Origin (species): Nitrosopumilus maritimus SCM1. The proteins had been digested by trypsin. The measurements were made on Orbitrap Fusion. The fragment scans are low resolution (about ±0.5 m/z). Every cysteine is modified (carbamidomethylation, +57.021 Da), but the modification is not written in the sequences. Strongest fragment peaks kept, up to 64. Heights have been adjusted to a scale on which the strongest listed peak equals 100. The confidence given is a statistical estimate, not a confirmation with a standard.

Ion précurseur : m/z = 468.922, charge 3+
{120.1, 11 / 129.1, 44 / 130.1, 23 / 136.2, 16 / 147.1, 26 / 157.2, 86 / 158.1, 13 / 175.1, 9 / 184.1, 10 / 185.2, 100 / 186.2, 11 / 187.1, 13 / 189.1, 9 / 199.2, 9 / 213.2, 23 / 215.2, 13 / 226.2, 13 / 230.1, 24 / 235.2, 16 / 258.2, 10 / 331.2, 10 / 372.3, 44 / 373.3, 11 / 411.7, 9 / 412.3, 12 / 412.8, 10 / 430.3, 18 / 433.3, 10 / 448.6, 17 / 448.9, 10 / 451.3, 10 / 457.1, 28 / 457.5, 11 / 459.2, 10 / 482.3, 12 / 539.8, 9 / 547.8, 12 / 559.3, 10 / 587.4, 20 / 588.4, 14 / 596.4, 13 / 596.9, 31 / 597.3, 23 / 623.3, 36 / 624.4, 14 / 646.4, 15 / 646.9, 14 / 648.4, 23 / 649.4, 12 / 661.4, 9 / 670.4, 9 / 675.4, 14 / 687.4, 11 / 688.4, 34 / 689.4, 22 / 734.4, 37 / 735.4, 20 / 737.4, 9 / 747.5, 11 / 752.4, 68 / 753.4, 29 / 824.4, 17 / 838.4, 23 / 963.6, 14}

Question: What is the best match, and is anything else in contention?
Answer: IVNDTQFSKPQK
Est. probability: 0.99

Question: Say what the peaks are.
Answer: y(1)+ = 147.1, y(3)+ = 372.3, y(5)+ = 587.4, y(6)+ = 734.4, y(8)+ = 963.6, y(9)++ = 539.8, y(10)++ = 596.9, y(11)++ = 646.4, b(2)+ = 213.2, y(1)-H2O+ = 129.1, a(2)+ = 185.2, y(8)++ or y(4)-H2O+ = 482.3, Imm-F = 120.1, y(3)+ isotope = 373.3, y(6)+ isotope = 735.4

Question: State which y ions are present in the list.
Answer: y1, y3, y5, y6, y8, y9, y10 and y11.

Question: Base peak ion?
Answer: Assignment for m/z 185.2: a(2)+, i.e. the first 2 residues (IV), charge 1+, minus CO.

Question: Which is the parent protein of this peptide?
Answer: AMP-dependent synthetase and ligase (Nmar_0141, A9A1S0), residues 133 to 144.